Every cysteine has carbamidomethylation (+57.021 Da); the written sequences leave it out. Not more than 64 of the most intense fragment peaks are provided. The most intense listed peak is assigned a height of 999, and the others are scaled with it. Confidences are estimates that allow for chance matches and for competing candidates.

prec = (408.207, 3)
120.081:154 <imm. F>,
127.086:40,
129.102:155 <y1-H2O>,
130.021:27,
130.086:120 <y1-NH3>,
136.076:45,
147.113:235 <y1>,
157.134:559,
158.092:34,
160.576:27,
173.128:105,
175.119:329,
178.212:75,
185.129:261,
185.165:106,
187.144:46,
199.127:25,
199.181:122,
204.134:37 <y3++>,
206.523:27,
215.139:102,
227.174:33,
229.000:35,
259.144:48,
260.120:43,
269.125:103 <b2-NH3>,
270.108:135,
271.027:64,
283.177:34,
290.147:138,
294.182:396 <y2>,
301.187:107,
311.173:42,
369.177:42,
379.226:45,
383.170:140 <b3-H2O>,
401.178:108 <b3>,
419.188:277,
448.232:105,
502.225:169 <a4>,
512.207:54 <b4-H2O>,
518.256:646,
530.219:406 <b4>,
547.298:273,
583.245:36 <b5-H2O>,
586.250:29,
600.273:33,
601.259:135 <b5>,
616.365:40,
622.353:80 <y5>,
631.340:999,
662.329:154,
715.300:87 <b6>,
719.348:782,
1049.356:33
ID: ERDEANTLFK
Assignment confidence: 99%
Not ruled out: n/a
Elemental formula: C52H83N15O19 | Calculated monoisotopic mass: 1221.5990 Da | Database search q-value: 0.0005 | Protein's organism: Trichoplusia ni | Precursor neutral mass: 1221.599 Da | Stretches of unproven order: E1-D3

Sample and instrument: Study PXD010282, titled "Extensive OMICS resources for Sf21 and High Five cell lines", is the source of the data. Species in the dataset: Spodoptera frugiperda and Trichoplusia ni. Recorded for this sample: strain: High Five; material: cells; extract: tryptic peptides, high pH reversed-phase prefractionated; method: MaxQuant Andromeda peak list, HCD FTMS. The peptides come from proteins digested with trypsin. Where isotope peaks gave a fragment's charge, it was converted to its singly charged m/z.